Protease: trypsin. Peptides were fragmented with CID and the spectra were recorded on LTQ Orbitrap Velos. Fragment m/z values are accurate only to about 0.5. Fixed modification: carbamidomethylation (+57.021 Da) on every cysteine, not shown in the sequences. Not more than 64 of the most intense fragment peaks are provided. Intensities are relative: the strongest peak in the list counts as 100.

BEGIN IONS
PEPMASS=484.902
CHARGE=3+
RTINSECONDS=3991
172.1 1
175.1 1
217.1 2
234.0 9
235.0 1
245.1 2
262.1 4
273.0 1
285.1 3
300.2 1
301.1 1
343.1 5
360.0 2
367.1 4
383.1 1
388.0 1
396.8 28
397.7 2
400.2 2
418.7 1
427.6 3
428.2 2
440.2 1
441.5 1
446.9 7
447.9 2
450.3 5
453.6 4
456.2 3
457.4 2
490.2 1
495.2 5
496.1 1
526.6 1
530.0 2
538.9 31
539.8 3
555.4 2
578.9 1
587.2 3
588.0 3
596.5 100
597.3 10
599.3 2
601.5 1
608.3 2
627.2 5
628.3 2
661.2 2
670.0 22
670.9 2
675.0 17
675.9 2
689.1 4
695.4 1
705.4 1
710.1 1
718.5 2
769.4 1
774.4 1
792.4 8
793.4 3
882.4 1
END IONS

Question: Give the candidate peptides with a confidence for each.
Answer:
- NFDFHPSIQGYK (prob. 0.99)

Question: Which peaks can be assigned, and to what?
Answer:
- 596.5: y10(2+)
- 538.9: y9(2+)
- 396.8: y7(2+)
- 670.0: y11(2+)
- 234.0: a2
- 792.4: y7
- 495.2: y4
- 367.1: y3
- 262.1: b2
- 793.4: y7 M+1
- 496.1: y4 M+1

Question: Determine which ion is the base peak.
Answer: m/z 596.5: y10(2+), the last 10 residues (DFHPSIQGYK), charge 2+.

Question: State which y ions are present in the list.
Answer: y3, y4, y7, y9, y10 and y11.

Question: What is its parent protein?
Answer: Surface lipoprotein (p65, Q5ZZN0, Mesomycoplasma hyopneumoniae), residues 320 to 331.

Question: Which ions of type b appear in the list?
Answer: b2.